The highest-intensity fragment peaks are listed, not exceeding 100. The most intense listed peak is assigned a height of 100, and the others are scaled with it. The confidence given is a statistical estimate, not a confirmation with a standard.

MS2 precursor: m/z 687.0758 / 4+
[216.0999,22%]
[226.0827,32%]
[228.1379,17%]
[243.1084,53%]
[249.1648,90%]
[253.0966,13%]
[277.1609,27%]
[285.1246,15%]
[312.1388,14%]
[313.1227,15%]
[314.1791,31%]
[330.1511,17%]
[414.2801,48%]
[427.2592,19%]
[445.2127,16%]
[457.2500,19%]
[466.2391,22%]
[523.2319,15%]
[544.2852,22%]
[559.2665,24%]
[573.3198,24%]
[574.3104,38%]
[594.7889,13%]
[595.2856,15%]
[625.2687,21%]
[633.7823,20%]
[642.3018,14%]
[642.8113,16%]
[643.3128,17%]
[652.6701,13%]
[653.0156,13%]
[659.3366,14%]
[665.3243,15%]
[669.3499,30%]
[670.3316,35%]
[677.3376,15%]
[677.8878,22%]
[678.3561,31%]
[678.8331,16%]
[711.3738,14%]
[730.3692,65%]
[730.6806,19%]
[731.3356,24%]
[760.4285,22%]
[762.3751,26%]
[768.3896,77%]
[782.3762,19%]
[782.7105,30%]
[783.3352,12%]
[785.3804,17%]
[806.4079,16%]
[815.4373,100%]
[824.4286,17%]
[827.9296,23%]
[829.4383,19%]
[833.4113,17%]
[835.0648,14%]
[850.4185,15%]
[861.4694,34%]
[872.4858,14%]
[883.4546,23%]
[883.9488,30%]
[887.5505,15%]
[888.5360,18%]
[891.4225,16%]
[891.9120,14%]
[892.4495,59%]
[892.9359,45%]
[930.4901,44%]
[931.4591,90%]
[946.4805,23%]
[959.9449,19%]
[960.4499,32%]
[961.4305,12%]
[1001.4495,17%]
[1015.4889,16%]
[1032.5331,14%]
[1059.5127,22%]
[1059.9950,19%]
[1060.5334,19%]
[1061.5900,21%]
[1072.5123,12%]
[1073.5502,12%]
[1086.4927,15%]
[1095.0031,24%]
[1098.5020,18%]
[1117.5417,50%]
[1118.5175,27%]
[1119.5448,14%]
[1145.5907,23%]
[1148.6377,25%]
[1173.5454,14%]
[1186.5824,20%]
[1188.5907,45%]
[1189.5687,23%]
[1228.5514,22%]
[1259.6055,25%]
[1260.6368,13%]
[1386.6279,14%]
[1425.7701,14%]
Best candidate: NGASAGVAAQHSQC[Carbamidomethyl]FAAWYGHC[Carbamidomethyl]PGLK - 90%
Molecular formula: C119H173N37O35S2; Calculated monoisotopic mass: 2744.2336 Da; Precursor error: +14.7 ppm; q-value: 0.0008; Species: Homo sapiens
Explained peaks: 414.2801 (y4) | 574.3104 (y5) | 711.3738 (y6) | 768.3896 (y7) | 931.4591 (y8) | 466.2391 (y8^2) | 1117.5417 (y9) | 559.2665 (y9^2) | 1188.5907 (y10) | 594.7889 (y10^2) | 1259.6055 (y11) | 891.4225 (y15^2) | 959.9449 (y16^2) | 1095.0031 (y19^2) | 782.3762 (y21^3) | 835.0648 (y23^3) | 243.1084 (b3) | 330.1511 (b4) | 1086.4927 (b21^2) | 226.0827 (b3-17) | 312.1388 (b4-18) | 313.1227 (b4-17) | 946.4805 (b11-18) | 216.0999 (int(GAS)) | 228.1379 (int(AGV)) | 595.2856 (y10^2 M+1) | 782.7105 (y21^3 M+1) | 960.4499 (y16^2 M+1)

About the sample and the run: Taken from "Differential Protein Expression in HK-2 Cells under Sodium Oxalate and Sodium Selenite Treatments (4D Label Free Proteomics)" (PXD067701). Biological source: Homo sapiens. Sample details: strain: HK-2; material: cells; treatment: sodium oxalate. Proteolysis was carried out with trypsin. Acquired on Q Exactive with HCD.